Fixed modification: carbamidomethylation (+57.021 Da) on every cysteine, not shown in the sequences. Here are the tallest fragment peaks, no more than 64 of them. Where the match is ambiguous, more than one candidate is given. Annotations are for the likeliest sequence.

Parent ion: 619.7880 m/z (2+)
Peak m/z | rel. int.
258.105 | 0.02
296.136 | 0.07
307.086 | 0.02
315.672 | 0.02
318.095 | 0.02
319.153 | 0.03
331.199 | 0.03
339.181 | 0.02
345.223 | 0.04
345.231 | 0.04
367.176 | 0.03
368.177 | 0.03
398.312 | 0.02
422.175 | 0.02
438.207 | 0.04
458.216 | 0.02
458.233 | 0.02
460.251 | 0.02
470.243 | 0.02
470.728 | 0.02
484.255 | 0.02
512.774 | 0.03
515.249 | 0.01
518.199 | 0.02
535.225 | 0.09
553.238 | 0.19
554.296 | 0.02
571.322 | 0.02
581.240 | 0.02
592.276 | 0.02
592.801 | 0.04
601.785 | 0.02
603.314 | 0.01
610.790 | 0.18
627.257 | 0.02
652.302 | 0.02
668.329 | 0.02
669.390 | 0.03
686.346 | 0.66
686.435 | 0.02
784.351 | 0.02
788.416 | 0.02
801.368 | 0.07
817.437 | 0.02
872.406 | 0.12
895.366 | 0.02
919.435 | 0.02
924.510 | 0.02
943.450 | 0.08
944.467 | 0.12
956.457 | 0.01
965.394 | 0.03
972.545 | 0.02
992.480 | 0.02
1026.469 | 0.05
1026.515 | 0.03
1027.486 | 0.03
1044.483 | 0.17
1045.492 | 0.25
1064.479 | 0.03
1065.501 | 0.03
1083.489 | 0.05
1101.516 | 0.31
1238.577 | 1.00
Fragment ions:
| m/z | ion |
|---|---|
| 345.223 | y3 +AVR |
| 460.251 | y4 +D |
| 686.346 | y6 +PE |
| 801.368 | y7 +D |
| 872.406 | y8 +A |
| 943.450 | y9 +A |
| 1044.483 | y10 +T |
| 1101.516 | y11 +G |
| 296.136 | b3 +HGT |
| 367.176 | b4 +A |
| 438.207 | b5 +A |
| 553.238 | b6 +D |
| 965.394 | b10 |
| 1064.479 | b11 +V |
| 668.329 | y6-18 |
| 784.351 | y7-17 |
| 1026.469 | y10-18 |
| 1027.486 | y10-17 |
| 1083.489 | y11-18 |
| 535.225 | b6-18 |
| 610.790 | prec-18(2+) |
| 1238.577 | prec |
Hits: {"HGTAADPEDAVR": 0.99}
Molecular formula: C50H79N17O20; Theoretical neutral mass: 1237.5687 Da; Intensity explained: 73%; Bonds covered: 10 of 11; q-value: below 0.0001; Source protein: Periplasmic beta-glucosidase (bglX, P33363); Residues: 297-308; Protein's organism: Escherichia coli

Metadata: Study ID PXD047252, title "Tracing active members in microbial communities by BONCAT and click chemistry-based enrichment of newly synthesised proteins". Species in the dataset: Saccharomyces cerevisiae and Escherichia coli str. K-12 substr. W3110. Recorded for this sample: extract: newly synthesised protein eluate (amino acid-blocked streptavidin beads). The sample was digested using trypsin. The experiment used Bruker Daltonics timsTOF series as its mass spectrometer.